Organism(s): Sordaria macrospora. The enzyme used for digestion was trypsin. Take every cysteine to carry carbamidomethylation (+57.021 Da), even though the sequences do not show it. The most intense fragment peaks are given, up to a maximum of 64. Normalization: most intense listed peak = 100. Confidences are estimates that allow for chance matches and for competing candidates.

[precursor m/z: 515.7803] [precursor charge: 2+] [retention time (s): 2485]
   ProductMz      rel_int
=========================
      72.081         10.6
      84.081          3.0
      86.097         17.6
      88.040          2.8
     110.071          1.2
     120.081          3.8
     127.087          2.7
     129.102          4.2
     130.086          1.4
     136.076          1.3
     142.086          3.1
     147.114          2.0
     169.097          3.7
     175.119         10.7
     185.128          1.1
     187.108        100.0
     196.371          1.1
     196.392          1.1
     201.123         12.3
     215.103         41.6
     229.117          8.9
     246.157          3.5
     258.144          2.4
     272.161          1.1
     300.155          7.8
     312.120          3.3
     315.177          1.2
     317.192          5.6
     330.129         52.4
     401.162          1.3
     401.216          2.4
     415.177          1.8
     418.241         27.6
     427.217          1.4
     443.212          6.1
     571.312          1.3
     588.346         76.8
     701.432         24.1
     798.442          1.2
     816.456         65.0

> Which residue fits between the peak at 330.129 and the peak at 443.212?
A gap of 113.083 fits leucine or isoleucine (L/I), residue mass 113.084.

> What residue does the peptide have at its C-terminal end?
Arginine (R)

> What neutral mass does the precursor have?
By the relation M = (m/z − 1.00728) × 2, M is 1029.546 Da.

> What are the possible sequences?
{"DVDLAVTAAR": "99%"}

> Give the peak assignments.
{"y_1+": 175.12, "y_2+": 246.16, "y_3+": 317.19, "y_4+": 418.24, "y_6+": 588.35, "y_7+": 701.43, "y_8+": 816.46, "b_2+": 215.10, "b_3+": 330.13, "b_4+": 443.21, "y_4-NH3+": 401.22, "y_8-H2O+": 798.44, "b_3-H2O+": 312.12, "a_1+": 88.04, "a_2+": 187.11, "internal LA": 185.13, "internal VT": 201.12, "internal DL": 229.12, "internal AVT": 272.16, "internal DLA": 300.16, "immonium V": 72.08, "immonium L/I": 86.10}